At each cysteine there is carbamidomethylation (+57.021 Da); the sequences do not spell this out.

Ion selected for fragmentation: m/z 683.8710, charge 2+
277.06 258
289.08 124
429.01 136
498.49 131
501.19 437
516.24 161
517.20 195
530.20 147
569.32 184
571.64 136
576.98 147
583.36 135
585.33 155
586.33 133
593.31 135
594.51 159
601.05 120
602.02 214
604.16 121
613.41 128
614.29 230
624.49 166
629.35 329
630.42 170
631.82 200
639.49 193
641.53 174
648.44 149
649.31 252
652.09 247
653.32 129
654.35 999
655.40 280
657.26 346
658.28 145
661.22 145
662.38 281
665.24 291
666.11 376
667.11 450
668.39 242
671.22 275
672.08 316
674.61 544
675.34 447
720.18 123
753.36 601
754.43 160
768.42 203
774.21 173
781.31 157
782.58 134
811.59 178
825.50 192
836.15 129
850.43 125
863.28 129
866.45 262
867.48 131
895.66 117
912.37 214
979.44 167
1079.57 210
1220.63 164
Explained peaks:
| m/z | ion |
|---|---|
| 517.20 | y5 |
| 654.35 | y6 +H |
| 753.36 | y7 +V |
| 866.45 | y8 +L |
| 498.49 | y9 2+ +E |
| 501.19 | b4 |
| 614.29 | b5 +L |
| 850.43 | b7 +VH |
| 979.44 | b8 +E |
| 1220.63 | b11 +AGL |
| 674.61 | prec-H2O 2+ |
| 655.40 | y6 isotope |
| 754.43 | y7 isotope |
| 867.48 | y8 isotope |
Best match: [Gln->pyro-Glu]-QLFELVHEAGLK
Conf.: 0.99
Mass error: -1.3 ppm
Share of listed intensity explained: 31%
Bonds covered: 7 of 11
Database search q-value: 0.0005
Measured neutral mass: 1365.727 Da

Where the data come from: Enzymatic digestion was performed using trypsin. Fragmentation method: CID. Fragment tolerance: 0.5 m/z.